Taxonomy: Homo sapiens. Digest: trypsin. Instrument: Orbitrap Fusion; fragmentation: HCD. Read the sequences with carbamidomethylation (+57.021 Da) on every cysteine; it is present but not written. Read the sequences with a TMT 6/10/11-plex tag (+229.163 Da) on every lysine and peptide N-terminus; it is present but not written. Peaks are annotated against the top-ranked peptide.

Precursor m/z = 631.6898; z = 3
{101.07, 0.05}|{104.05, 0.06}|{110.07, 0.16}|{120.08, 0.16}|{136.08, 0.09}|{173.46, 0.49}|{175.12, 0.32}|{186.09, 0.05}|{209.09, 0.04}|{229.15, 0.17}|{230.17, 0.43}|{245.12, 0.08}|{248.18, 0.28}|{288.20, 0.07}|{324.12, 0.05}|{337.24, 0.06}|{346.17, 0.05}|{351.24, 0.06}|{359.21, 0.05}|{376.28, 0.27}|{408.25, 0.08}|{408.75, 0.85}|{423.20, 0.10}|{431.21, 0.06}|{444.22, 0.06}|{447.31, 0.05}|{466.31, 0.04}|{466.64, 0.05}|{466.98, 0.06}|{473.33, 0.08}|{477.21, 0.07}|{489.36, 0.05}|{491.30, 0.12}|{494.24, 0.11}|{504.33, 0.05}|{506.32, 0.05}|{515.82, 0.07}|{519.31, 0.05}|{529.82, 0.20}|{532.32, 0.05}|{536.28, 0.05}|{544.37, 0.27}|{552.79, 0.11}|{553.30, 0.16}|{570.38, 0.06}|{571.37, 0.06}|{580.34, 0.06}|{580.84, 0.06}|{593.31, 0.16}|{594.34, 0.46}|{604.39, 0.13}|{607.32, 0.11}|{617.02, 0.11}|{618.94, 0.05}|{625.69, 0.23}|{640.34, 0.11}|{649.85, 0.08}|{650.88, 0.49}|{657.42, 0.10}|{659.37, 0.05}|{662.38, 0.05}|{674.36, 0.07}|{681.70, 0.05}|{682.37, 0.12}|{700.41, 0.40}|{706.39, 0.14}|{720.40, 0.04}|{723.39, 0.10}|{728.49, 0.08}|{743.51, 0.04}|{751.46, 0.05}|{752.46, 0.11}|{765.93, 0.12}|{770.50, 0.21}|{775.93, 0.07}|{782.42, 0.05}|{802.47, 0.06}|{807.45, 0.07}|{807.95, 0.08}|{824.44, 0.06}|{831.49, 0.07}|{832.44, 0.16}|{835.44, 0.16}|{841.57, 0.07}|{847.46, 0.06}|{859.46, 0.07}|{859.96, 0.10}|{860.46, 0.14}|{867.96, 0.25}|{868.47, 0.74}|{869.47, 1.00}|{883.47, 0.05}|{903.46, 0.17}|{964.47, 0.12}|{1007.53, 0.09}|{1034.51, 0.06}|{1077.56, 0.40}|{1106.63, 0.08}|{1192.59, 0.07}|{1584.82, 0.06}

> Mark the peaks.
408.75: b3++, 650.88: b7++, 594.34: b6++, 230.17: tag ion, 1077.56: y9, 700.41: b8++, 175.12: y1, 625.69: parent-H2O+++, 529.82: b5++, 835.44: y7, 593.31: y5, 706.39: y6, 765.93: b9++, 964.47: y8, 494.24: y4, 807.95: b10-H2O++ iso1, 245.12: y2-NH3, 807.45: b10-H2O++, 1192.59: y10, 477.21: y4-NH3, 104.05: immonium M, 351.24: b2++, 346.17: y3-NH3

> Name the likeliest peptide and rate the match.
NKDLEELVMTSR [99%]

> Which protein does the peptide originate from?
Axonemal dynein light chain domain-containing protein 1 (AXDND1, Q5T1B0), residues 960 to 971.